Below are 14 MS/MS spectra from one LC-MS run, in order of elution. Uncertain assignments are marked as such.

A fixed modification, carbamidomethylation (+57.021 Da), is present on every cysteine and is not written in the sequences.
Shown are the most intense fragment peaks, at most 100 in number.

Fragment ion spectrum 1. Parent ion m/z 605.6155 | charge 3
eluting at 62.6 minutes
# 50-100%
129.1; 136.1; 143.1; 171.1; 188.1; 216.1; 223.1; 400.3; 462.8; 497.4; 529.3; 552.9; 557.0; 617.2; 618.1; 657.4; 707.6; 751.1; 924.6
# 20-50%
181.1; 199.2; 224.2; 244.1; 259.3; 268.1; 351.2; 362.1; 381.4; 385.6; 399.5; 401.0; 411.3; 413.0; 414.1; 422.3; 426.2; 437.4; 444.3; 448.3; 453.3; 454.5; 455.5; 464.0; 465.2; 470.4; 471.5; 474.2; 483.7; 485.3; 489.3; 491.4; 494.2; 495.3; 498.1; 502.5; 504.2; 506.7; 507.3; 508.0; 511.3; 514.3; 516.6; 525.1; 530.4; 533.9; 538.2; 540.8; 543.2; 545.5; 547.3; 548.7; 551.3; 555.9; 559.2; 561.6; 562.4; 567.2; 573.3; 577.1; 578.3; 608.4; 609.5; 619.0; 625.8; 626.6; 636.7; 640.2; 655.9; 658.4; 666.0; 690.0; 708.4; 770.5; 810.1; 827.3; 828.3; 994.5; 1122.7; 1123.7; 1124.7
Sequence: NTSYQES(+79.97)PGLQERPK picked at isotope +1, 0.95
Explained intensity: 26%
Species: Saccharomyces cerevisiae
Neutral mass: 1813.825 Da (M+1 peak)
Ion assignments:
244.1 y2
400.3 y3
529.3 y4
657.4 y5
770.5 y6
924.6 y8
462.8 y8 2+
533.9 y13 3+
216.1 b2
494.2 b8 2+
129.1 y1-H2O
511.3 y4-H2O
625.8 y11-H3PO4 2+
666.0 y11-H2O 2+
485.3 b8-H2O 2+
474.2 b9-H3PO4 2+
188.1 a2
136.1 imm. Y
530.4 y4 isotope
658.4 y5 isotope

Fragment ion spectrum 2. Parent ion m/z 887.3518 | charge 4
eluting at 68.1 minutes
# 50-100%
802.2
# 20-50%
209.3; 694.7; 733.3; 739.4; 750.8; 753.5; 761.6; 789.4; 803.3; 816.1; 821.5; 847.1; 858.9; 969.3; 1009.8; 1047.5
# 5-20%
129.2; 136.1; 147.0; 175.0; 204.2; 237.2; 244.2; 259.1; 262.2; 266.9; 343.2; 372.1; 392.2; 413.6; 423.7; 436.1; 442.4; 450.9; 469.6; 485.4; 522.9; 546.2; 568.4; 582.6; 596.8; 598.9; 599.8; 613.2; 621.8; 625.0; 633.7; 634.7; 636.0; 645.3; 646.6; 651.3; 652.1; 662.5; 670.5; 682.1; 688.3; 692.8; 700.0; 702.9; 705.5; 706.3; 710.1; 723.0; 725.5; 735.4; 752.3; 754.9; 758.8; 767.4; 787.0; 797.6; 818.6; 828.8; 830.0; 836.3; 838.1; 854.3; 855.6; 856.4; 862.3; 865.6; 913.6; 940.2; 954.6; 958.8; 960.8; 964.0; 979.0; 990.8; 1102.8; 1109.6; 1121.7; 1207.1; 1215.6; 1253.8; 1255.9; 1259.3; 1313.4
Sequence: HVDELDHDEATEEHENNDSDNSLPS(+79.97)GDDSSR picked at isotope +1, 0.20; HVDELDHDEATEEHENNDSDNSLPSGDDS(+79.97)SR picked at isotope +1, 0.15; HVDELDHDEATEEHENNDSDNS(+79.97)LPSGDDSSR picked at isotope +1, 0.10; HVDELDHDEAT(+79.97)EEHENNDSDNSLPSGDDSSR picked at isotope +1, 0.05; other, 0.50
Neutral mass: 3545.378 Da (M+1 peak)
Ion assignments under the best match:
175.0 y1
262.2 y2
237.2 b2
423.7 b7 2+
802.2 y8-H3PO4

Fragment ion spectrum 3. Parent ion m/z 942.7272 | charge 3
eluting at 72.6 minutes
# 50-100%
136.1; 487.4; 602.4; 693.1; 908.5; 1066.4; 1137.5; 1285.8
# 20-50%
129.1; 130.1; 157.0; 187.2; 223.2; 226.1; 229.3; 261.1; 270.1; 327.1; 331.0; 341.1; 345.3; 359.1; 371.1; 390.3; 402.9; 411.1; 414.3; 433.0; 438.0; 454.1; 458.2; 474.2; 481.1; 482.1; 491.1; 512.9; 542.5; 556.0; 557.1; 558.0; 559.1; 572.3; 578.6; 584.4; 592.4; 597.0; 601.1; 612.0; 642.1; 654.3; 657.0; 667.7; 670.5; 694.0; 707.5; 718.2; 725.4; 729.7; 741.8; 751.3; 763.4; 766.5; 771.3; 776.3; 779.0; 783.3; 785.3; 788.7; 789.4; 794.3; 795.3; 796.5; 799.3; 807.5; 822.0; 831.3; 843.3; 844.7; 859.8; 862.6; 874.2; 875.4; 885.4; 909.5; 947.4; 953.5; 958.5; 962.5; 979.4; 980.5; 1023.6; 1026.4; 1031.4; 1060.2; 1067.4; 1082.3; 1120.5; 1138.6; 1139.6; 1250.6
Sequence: SN(+0.98)GVQDDGGDNDNDATIASANSESTENK, 0.95
Mass error: +9.0 ppm
Explained intensity: 27%
Species: Saccharomyces cerevisiae
Neutral mass: 2825.160 Da
Ion assignments:
261.1 y2
390.3 y3
491.1 y4
707.5 y6
794.3 y7
908.5 y8
979.4 y9
1066.4 y10
1137.5 y11
1250.6 y12
359.1 b4
487.4 b5
602.4 b6
831.3 b9
788.7 b16 2+
129.1 y1-H2O
776.3 y7-H2O
962.5 y9-NH3
909.5 y8 isotope
980.5 y9 isotope
1067.4 y10 isotope
1138.6 y11 isotope

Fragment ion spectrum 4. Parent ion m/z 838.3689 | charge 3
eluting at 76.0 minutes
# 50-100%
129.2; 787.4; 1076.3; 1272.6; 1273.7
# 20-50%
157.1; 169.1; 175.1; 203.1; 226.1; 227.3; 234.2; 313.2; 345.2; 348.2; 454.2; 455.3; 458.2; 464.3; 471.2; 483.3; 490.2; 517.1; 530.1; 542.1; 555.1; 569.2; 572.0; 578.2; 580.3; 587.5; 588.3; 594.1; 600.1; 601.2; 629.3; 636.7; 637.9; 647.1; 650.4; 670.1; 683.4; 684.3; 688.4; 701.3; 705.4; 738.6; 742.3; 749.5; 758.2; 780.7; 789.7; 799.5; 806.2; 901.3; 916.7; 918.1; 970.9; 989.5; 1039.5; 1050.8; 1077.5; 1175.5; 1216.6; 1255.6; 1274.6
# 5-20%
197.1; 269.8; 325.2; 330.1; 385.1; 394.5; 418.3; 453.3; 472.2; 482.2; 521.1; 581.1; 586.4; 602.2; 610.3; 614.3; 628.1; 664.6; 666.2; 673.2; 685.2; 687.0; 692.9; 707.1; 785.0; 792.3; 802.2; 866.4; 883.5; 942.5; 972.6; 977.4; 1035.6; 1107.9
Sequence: N(+0.98)S(+79.97)LSSDNLSNKPVSSDVSHDDSK, 0.50; NS(+79.97)LSSDNLSN(+0.98)KPVSSDVSHDDSK, 0.25; NS(+79.97)LSSDN(+0.98)LSNKPVSSDVSHDDSK, 0.10
Species: Saccharomyces cerevisiae
Neutral mass: 2512.085 Da
Ion assignments under the best match:
234.2 y2
464.3 y4
601.2 y5
688.4 y6
787.4 y7
989.5 y9
1076.3 y10
1175.5 y11
1272.6 y12
636.7 y12 2+
758.2 y14 2+
972.6 y18 2+
483.3 b4
684.3 b19 3+
129.2 y1-H2O
385.1 b4-H3PO4
701.3 b7-H3PO4 or y13 2+
602.2 y5 isotope
1273.7 y12 isotope

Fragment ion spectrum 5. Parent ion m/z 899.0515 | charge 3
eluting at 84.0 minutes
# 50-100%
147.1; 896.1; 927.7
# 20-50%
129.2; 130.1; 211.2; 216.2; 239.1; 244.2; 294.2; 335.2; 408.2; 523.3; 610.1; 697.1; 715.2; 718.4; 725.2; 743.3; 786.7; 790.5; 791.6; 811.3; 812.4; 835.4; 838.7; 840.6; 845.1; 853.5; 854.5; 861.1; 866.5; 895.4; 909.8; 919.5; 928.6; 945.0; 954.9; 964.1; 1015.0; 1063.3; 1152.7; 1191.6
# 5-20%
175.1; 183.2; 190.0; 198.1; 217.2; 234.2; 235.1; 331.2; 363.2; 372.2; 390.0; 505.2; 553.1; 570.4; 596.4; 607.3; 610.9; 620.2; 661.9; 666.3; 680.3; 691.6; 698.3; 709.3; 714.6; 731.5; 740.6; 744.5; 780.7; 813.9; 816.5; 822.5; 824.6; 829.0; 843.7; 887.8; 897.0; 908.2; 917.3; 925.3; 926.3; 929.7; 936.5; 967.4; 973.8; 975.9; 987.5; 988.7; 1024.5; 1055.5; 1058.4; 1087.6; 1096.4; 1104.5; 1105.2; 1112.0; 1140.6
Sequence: SSNT(+79.97)DTHPLM(+15.99)YDNRLSQDDNFK picked at isotope +1, 0.30; SSNTDTHPLM(+15.99)YDNRLS(+79.97)QDDNFK picked at isotope +1, 0.25; SSNTDT(+79.97)HPLM(+15.99)YDNRLSQDDNFK picked at isotope +1, 0.15; S(+79.97)SNTDTHPLM(+15.99)YDNRLSQDDNFK picked at isotope +1, 0.10; other, 0.20
Species: Saccharomyces cerevisiae
Neutral mass: 2694.133 Da (M+1 peak)
Ion assignments under the best match:
147.1 y1
294.2 y2
408.2 y3
523.3 y4
853.5 y7
887.8 y14 2+
936.5 y15 2+
1055.5 y17 2+
175.1 b2
786.7 b13 2+
129.2 y1-H2O
372.2 b4-H3PO4
725.2 b7-H3PO4
363.2 b7-H3PO4 2+
866.5 precursor-H3PO4 3+

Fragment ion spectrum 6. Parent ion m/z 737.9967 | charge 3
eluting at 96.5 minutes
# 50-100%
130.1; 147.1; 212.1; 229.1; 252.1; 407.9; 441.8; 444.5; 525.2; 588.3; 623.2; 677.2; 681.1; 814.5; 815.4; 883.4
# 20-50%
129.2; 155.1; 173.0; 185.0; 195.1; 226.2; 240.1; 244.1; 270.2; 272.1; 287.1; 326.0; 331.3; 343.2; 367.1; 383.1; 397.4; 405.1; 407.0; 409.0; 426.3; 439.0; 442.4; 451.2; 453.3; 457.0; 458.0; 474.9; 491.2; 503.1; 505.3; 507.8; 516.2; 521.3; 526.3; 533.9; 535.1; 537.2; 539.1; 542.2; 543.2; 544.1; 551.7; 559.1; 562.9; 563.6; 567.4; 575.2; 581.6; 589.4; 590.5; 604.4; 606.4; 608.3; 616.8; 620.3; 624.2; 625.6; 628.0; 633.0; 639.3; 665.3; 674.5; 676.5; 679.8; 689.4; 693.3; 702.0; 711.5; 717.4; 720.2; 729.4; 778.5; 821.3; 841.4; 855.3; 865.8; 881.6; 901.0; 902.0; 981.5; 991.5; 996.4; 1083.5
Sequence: NNNNNS(+79.97)SN(+0.98)GNSISPEGSIALK, 0.70; NNNN(+0.98)NS(+79.97)SNGNSISPEGSIALK, 0.05; NNNNN(+0.98)S(+79.97)SNGNSISPEGSIALK, 0.05; other, 0.20
Neutral mass: 2210.968 Da
Ion assignments under the best match:
147.1 y1
331.3 y3
444.5 y4
588.3 y6
717.4 y7
814.5 y8
451.2 y9 2+
507.8 y10 2+
608.3 y12 2+
821.3 y16 2+
229.1 b2
343.2 b3
841.4 b16 2+
628.0 y13-H2O 2+
589.4 y6 isotope

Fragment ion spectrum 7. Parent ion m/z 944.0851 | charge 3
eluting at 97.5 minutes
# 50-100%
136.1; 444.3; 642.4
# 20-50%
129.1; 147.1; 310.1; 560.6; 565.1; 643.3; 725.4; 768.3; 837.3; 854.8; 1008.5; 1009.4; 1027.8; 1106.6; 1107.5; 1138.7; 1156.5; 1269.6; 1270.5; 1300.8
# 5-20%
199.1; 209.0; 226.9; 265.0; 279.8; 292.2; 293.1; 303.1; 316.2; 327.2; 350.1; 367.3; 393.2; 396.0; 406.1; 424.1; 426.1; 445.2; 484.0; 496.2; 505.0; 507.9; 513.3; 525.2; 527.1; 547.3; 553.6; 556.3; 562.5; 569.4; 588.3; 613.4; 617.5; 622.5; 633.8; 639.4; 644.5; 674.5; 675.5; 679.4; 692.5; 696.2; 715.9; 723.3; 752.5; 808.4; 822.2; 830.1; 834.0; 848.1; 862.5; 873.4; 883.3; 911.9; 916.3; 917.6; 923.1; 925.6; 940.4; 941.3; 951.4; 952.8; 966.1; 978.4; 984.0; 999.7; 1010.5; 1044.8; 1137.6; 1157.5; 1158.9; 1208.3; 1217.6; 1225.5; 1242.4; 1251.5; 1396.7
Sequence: TAHNTNEN(+0.98)GSELYYEGPET(+79.97)PTPSLK, 0.90
Mass error: +11.2 ppm
Explained intensity: 44%
Species: Saccharomyces cerevisiae
Neutral mass: 2829.233 Da
Ion assignments:
147.1 y1
444.3 y4
642.4 y6
1106.6 y10
310.1 b3
424.1 b4
525.2 b5
768.3 b7
883.3 b8
940.4 b9
1156.5 b11
1269.6 b12
1242.4 b22 2+
129.1 y1-H2O
725.4 y7-H3PO4
951.4 y9-H3PO4
1008.5 y10-H3PO4
1137.6 y11-H3PO4
1217.6 y11-H2O
925.6 y17-H3PO4 2+
292.2 b3-H2O
1251.5 b12-H2O
136.1 imm. Y
445.2 y4 isotope
643.3 y6 isotope
941.3 b9 isotope
1107.5 y10 isotope
1157.5 b11 isotope
1270.5 b12 isotope

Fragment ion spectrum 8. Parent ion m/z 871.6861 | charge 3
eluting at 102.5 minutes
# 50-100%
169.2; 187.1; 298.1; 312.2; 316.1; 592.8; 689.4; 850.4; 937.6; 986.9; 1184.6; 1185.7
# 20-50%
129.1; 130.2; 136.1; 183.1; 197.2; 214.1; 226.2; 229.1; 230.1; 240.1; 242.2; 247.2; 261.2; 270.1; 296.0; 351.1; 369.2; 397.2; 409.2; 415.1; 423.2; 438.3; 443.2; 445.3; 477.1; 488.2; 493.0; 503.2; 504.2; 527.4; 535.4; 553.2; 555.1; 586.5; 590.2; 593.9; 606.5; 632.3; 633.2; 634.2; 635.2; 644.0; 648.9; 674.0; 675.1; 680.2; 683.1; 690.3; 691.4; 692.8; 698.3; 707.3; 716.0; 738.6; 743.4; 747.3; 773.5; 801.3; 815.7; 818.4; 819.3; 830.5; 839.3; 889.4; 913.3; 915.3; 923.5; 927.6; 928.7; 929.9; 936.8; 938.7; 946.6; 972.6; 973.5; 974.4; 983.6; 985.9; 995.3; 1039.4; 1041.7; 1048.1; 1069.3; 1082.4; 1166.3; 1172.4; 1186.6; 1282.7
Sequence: EGEVEPVDMYT(+79.97)PDT(+79.97)AADEEARK picked at isotope +1, 0.80; EGEVEPVDMY(+79.97)T(+79.97)PDTAADEEARK picked at isotope +1, 0.15; EGEVEPVDMY(+79.97)TPDT(+79.97)AADEEARK picked at isotope +1, 0.05
Species: Saccharomyces cerevisiae
Neutral mass: 2612.036 Da (M+1 peak)
Ion assignments under the best match:
503.2 y4
632.3 y5
747.3 y6
818.4 y7
889.4 y8
936.8 y15 2+
986.9 y16 2+
187.1 b2
316.1 b3
415.1 b4
129.1 y1-H2O
298.1 b3-H2O
397.2 b4-H2O
1184.6 b21-H3PO4 2+ or y11-H3PO4
136.1 imm. Y
819.3 y7 isotope

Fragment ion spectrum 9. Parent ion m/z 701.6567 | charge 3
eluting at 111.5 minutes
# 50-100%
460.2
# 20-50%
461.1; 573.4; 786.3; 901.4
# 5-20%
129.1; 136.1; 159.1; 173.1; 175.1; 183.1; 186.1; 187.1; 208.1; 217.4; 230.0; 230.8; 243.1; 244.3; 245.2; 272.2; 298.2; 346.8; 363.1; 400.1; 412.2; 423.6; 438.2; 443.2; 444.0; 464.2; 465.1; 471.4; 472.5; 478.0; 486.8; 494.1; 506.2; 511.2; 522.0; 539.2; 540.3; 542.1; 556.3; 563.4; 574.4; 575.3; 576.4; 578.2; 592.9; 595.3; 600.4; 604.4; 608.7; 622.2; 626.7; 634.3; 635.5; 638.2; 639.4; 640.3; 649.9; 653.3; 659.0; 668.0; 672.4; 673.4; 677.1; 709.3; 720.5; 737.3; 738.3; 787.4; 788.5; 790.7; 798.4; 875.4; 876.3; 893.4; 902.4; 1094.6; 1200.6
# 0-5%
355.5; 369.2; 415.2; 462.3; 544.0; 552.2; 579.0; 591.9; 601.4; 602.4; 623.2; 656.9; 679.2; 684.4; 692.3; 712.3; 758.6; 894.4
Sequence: KNS(+79.97)NNVSS(+79.97)PLDNVIPTSR picked at isotope +1, 0.75; KNS(+79.97)NNVS(+79.97)SPLDNVIPTSR picked at isotope +1, 0.20
Species: Saccharomyces cerevisiae
Neutral mass: 2101.948 Da (M+1 peak)
Ion assignments under the best match:
175.1 y1
363.1 y3
460.2 y4
230.8 y4 2+
573.4 y5
672.4 y6
786.3 y7
901.4 y8
243.1 b2
638.2 b5
737.3 b6
443.2 y4-NH3
1094.6 y10-NH3
506.2 b4-H2O
540.3 b5-H3PO4
639.4 b6-H3PO4
893.4 b8-H3PO4
552.2 b10-H3PO4 2+
649.9 b11-H2O 2+
556.3 y10 2+ or y5-NH3
461.1 y4 isotope
574.4 y5 isotope
640.3 b6-H3PO4 isotope
738.3 b6 isotope
787.4 y7 isotope
894.4 b8-H3PO4 isotope
902.4 y8 isotope

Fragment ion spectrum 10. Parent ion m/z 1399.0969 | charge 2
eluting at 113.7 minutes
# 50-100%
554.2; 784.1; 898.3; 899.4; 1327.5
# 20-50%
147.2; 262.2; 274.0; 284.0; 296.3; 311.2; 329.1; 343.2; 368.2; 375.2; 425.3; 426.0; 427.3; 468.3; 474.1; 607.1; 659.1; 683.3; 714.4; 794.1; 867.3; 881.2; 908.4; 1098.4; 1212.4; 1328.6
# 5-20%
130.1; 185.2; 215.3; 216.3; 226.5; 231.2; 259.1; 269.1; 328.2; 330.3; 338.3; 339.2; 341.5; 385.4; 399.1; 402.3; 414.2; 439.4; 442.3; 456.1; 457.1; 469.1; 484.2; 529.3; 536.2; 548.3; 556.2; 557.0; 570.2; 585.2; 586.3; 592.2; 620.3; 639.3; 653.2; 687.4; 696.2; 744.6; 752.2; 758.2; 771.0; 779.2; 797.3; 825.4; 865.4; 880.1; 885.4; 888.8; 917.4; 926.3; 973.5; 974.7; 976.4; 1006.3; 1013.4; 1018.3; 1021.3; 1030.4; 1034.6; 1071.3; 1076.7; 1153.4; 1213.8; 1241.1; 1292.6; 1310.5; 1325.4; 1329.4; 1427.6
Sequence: GGITTGDIS(+79.97)EEETVDNSINTEEYDK picked at isotope +1, 0.55; GGITT(+79.97)GDISEEETVDNSINTEEYDK picked at isotope +1, 0.20; GGITTGDISEEET(+79.97)VDNSINTEEYDK picked at isotope +1, 0.15; GGIT(+79.97)TGDISEEETVDNSINTEEYDK picked at isotope +1, 0.05
Species: Saccharomyces cerevisiae
Neutral mass: 2796.179 Da (M+1 peak)
Ion assignments under the best match:
147.2 y1
262.2 y2
425.3 y3
554.2 y4
683.3 y5
784.1 y6
898.3 y7
1098.4 y9
1212.4 y10
1327.5 y11
329.1 b4
130.1 y1-NH3
536.2 y4-H2O
1310.5 y11-NH3
311.2 b4-H2O
687.4 a8
899.4 y7 isotope
1328.6 y11 isotope

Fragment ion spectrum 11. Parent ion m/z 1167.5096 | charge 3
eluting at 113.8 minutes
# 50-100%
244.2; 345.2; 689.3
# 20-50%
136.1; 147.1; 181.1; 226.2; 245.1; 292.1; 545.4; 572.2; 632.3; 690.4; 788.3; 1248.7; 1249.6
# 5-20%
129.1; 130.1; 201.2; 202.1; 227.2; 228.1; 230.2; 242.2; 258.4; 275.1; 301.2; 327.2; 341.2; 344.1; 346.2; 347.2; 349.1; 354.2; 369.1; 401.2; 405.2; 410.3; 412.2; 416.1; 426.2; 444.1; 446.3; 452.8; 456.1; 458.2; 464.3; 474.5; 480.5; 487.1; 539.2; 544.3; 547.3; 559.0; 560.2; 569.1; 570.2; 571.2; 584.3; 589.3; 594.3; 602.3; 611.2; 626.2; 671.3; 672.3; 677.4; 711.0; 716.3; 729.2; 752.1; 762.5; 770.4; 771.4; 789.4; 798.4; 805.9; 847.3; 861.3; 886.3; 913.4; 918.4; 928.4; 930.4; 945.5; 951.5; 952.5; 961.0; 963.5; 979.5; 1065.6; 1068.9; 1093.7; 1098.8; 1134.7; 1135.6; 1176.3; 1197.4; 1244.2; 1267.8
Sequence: YQLSNANSTMVENDENDDINS(+79.97)NYVGSTVTPK picked at isotope +1, 0.65; YQLSNANST(+79.97)MVENDENDDINSNYVGSTVTPK picked at isotope +1, 0.15; YQLSNANS(+79.97)TMVENDENDDINSNYVGSTVTPK picked at isotope +1, 0.10
Species: Saccharomyces cerevisiae
Neutral mass: 3499.507 Da (M+1 peak)
Ion assignments under the best match:
147.1 y1
244.2 y2
345.2 y3
545.4 y5
632.3 y6
689.3 y7
788.3 y8
951.5 y9
1065.6 y10
292.1 b2
405.2 b3
979.5 b9
963.5 b17 2+
327.2 y3-H2O
426.2 y4-H2O
770.4 y8-H2O
771.4 y8-NH3
861.3 b8-NH3
136.1 imm. Y
690.4 y7 isotope
789.4 y8 isotope

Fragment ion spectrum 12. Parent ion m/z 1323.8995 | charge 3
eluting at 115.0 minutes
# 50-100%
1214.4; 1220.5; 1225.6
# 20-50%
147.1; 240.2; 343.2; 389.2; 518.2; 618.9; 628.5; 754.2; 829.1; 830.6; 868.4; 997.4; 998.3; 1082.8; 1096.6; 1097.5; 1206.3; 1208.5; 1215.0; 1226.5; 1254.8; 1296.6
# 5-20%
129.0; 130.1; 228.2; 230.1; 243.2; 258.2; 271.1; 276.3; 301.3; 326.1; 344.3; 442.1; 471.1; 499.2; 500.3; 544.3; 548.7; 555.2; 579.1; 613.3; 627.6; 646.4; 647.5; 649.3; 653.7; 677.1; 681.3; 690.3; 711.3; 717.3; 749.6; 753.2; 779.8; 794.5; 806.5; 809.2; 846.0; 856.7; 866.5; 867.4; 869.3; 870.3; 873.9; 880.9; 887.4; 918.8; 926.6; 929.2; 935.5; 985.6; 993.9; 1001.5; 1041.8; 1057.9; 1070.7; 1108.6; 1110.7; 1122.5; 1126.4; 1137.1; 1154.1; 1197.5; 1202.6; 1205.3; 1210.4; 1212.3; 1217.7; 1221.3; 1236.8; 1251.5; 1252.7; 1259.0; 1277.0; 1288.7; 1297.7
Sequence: RADQGPQDEVEATQMNDLTS(+79.97)AIS(+79.97)PSS(+79.97)RQAQELEK, 0.35; RADQGPQDEVEATQMNDLT(+79.97)SAIS(+79.97)PSS(+79.97)RQAQELEK, 0.20; RADQGPQDEVEAT(+79.97)QMNDLTSAIS(+79.97)PSS(+79.97)RQAQELEK, 0.15; RADQGPQDEVEATQMNDLTS(+79.97)AIS(+79.97)PS(+79.97)SRQAQELEK, 0.10; other, 0.20
Neutral mass: 3968.677 Da
Ion assignments under the best match:
147.1 y1
276.3 y2
389.2 y3
518.2 y4
646.4 y5
717.3 y6
1001.5 y8
228.2 b2
343.2 b3
868.4 b8
997.4 b9
499.2 b9 2+
1096.6 b10
548.7 b10 2+
1225.6 b11
613.3 b11 2+
1296.6 b12
829.1 b15 2+
1288.7 y22-H3PO4 2+
1208.5 b11-NH3
1197.5 a11
869.3 b8 isotope
998.3 b9 isotope
1226.5 b11 isotope
1297.7 b12 isotope

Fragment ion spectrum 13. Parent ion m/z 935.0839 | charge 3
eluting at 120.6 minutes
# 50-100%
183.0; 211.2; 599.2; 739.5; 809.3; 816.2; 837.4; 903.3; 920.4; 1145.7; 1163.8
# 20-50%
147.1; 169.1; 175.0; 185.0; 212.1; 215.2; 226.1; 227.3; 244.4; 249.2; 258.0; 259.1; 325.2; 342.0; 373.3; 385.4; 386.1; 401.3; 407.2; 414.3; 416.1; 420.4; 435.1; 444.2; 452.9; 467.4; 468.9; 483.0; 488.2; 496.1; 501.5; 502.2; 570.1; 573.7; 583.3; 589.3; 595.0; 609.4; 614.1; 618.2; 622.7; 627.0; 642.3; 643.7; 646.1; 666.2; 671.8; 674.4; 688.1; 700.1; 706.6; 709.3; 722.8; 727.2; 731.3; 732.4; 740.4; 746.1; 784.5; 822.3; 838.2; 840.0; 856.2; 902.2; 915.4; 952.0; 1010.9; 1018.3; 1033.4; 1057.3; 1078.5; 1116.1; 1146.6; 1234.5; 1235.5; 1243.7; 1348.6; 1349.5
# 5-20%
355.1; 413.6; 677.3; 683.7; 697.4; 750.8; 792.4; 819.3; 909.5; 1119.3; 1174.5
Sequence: RNDGNTSASDTDNIPLLT(+79.97)PINS(+79.97)GNR picked at isotope +1, 0.99
Explained intensity: 29%
Species: Saccharomyces cerevisiae
Neutral mass: 2802.230 Da (M+1 peak)
Ion assignments:
175.0 y1
627.0 y5
837.4 y7
386.1 b3
373.3 b7 2+
816.2 b8
903.3 b9
1119.3 b11
1234.5 b12
618.2 b12 2+
1348.6 b13
731.3 b14 2+
1145.7 b21 2+
496.1 y4-NH3
642.3 y6-H3PO4
819.3 y7-H2O
920.4 y8-H3PO4
1033.4 y9-H3PO4
727.2 b7-H2O
1018.3 y8 or b10
902.2 precursor-H3PO4 3+
838.2 y7 isotope
1235.5 b12 isotope
1349.5 b13 isotope

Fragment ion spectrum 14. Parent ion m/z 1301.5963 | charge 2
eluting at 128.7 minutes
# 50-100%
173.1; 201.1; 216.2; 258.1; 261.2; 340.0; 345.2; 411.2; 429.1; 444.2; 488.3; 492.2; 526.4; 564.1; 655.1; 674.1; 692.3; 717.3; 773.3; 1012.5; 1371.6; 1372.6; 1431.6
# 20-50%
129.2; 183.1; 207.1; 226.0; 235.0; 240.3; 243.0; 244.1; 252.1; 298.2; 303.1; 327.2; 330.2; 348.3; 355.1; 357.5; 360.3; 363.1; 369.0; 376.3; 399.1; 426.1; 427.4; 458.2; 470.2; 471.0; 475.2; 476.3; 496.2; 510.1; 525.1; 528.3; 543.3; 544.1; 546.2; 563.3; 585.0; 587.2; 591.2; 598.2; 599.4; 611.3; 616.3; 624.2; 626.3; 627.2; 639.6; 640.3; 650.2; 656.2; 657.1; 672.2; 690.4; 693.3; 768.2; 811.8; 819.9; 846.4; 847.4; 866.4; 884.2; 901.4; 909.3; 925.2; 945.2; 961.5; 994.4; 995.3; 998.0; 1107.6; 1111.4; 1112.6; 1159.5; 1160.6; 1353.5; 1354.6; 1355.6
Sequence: SIFSQEVVELPDS(+79.97)EDETQQVNK picked at isotope +1, 0.98
Explained intensity: 26%
Species: Saccharomyces cerevisiae
Neutral mass: 2601.178 Da (M+1 peak)
Ion assignments:
261.2 y2
360.3 y3
488.3 y4
616.3 y5
717.3 y6
846.4 y7
961.5 y8
1372.6 y11
201.1 b2
348.3 b3
563.3 b5
692.3 b6
129.2 y1-H2O
244.1 y2-NH3
599.4 y5-NH3
1159.5 y10-H3PO4
1371.6 y12-H3PO4
183.1 b2-H2O
330.2 b3-H2O
173.1 a2
693.3 b6 isotope
1160.6 y10-H3PO4 isotope

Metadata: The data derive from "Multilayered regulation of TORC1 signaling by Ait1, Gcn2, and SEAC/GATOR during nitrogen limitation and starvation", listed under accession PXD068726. In terms of species, the sample is from Saccharomyces cerevisiae. The study examines how the TORC1 regulators Ait1, Gcn2 and SEAC/GATOR tune TORC1 signalling in budding yeast as cells shift from glutamine to proline medium and then to complete nitrogen starvation. Phosphoproteomics, with total protein measured from the enrichment flow-through, is compared across mutant strains and nitrogen conditions. Digestion: trypsin. Which instrument? Orbitrap Fusion Lumos. Fragments were measured at unit resolution, so match them within 0.5 m/z.